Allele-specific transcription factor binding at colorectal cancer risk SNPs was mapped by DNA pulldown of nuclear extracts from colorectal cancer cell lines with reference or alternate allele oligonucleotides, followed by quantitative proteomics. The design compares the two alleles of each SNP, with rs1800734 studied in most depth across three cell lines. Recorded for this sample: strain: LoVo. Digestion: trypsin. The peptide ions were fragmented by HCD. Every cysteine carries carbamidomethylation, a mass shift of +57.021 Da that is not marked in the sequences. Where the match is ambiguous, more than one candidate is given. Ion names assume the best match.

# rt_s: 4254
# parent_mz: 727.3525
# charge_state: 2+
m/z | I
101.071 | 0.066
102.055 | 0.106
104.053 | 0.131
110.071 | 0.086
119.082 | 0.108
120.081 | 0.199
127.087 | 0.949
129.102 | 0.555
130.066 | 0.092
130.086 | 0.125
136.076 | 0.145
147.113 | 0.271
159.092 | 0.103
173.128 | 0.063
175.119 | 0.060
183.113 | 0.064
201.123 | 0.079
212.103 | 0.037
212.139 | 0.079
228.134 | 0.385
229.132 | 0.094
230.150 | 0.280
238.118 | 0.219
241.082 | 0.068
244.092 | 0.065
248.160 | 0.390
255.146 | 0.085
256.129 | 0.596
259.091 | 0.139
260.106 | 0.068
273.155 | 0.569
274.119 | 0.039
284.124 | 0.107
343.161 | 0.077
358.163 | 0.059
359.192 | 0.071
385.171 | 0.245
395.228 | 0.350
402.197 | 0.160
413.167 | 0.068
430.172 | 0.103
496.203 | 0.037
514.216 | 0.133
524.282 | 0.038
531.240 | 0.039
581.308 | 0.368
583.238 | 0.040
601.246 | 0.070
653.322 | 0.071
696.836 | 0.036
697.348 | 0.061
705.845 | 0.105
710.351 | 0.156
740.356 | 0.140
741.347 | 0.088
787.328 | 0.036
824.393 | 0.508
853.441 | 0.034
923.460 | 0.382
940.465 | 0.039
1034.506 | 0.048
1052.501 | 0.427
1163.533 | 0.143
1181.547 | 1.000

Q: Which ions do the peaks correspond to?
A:
147.113	y1
248.160	y2
395.228	y3
581.308	y4
710.351	y5
824.393	y6
923.460	y7
1052.501	y8
1181.547	y9
273.155	b2
402.197	b3
531.240	b4
129.102	y1-H2O
130.086	y1-NH3
230.150	y2-H2O
1163.533	y9-H2O
255.146	b2-H2O
256.129	b2-NH3
385.171	b3-NH3
514.216	b4-NH3
241.082	int. EE-H2O
244.092	int. NE
259.091	int. EE
343.161	int. EVN
358.163	int. EEV
430.172	int. NEW
102.055	imm E
120.081	imm F
159.092	imm W

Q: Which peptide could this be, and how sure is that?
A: [+43.0058]-TKEEVNEWFTK
Posterior probability: 98%
Other candidates: -

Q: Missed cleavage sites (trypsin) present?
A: Total missed: 1 (after K2).

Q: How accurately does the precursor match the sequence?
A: Using the theoretical m/z of 727.3515, one obtains an error of +1.3 ppm.

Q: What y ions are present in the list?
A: y1, y2, y3, y4, y5, y6, y7, y8 and y9.

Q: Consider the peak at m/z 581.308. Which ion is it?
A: m/z 581.308 is y4: the last 4 residues (WFTK), charge 1+.